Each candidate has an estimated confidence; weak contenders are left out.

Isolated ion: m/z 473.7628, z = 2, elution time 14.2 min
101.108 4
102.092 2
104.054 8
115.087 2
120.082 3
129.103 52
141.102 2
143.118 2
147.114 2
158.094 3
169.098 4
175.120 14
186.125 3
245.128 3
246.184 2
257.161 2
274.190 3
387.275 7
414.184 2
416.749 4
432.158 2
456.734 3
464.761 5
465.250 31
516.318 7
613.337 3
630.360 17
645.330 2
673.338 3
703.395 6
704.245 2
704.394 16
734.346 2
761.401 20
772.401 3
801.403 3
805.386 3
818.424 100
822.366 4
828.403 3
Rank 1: KGMNELVR [99%]
Modifications: none
Molecular formula: C39H71N13O12S
Mass error: +4.7 ppm
Explained intensity: 68%
Backbone bonds with an ion: 7 of 7
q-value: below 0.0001
Protein match: Nucleoid-associated protein C3Y92_11670 (C3Y92_11670, A0A4V0YQX7)
Protein positions: 2-9
Neutral mass: 945.511 Da
Order not fixed by the main ion series: none
Assignments: 101.108 (a1) | 104.054 (immonium M) | 158.094 (y1-NH3) | 169.098 (b2-NH3) | 175.120 (y1) | 186.125 (b2) | 257.161 (y2-NH3) | 274.190 (y2) | 387.275 (y3) | 414.184 (b4-NH3) | 432.158 (GMNE internal) | 464.761 (parent-H2O 2+) | 465.250 (parent-NH3 2+) | 516.318 (y4) | 613.337 (y5-NH3) | 630.360 (y5) | 673.338 (b6) | 761.401 (y6) | 772.401 (b7) | 801.403 (y7-NH3) | 818.424 (y7)

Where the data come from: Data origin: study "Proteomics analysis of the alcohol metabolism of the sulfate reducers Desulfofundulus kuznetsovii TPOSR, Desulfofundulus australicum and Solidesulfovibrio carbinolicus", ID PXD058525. Conditions of this sample: material: cells; genotype: wild type; treatment: electron donor: ethanol; dose: 20 mM; medium: sulfate basal medium with cobalt and vitamin B12; time: mid-exponential phase. Enzymatic digestion was performed using trypsin. Setup: Orbitrap Exploris 480, HCD.